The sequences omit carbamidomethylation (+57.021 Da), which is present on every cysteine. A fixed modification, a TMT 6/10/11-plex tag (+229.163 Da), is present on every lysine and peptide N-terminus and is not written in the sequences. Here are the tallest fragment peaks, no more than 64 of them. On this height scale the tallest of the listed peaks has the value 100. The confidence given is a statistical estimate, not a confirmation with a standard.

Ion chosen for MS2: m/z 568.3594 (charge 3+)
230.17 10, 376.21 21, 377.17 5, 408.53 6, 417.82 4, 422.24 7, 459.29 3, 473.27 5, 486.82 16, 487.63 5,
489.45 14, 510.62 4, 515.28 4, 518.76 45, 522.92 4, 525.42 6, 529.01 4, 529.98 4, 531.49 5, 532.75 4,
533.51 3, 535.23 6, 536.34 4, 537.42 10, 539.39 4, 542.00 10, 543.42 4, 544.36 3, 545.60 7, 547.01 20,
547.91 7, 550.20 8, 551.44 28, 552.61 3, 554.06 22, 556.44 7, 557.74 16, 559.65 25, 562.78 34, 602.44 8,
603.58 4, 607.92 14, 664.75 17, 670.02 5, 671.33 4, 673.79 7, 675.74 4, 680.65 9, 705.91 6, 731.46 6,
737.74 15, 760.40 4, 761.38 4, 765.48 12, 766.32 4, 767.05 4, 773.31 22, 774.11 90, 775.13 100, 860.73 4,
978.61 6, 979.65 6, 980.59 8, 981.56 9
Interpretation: KQQEELLK [0.98]
Calculated mass: 1702.0598 Da | Explained intensity: 22% | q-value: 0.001 | Protein match: Splicing factor Cactin (Cactin, Q9CS00) | Location: 173-180 | Organism: Mus musculus | Order not shown by the fragments: K1-E4
Fragment matches: y1 at 376.21, y2 at 489.45, y3 at 602.44, y4 at 731.46, b4^2+ at 486.82, b5^2+ at 551.44, b6^2+ at 607.92, b7^2+ at 664.75, prec-H2O^3+ at 562.78, y1 13C at 377.17, y3 13C at 603.58

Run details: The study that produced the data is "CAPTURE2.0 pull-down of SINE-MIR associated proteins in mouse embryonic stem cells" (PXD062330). The sample derives from Mus musculus. The study asks which proteins associate with MIR (a SINE transposable element family) in mouse embryonic stem cells. Cell lines expressing biotinylated dCas9 with MIR-targeting sgRNAs were used for CAPTURE2.0 biotin pull-down, and the captured proteins were quantified by TMT-labelled mass spectrometry, with the conditions multiplexed in one run. The sample: strain: embryonic stem cells; material: cells; extract: CAPTURE2.0 biotin pull-down (biotinylated dCas9 with MIR-targeting sgRNAs). Protein digestion was performed with trypsin. Recorded with CID fragmentation (instrument: Orbitrap Eclipse). Fragment masses are of low resolution, good to about 0.5 m/z.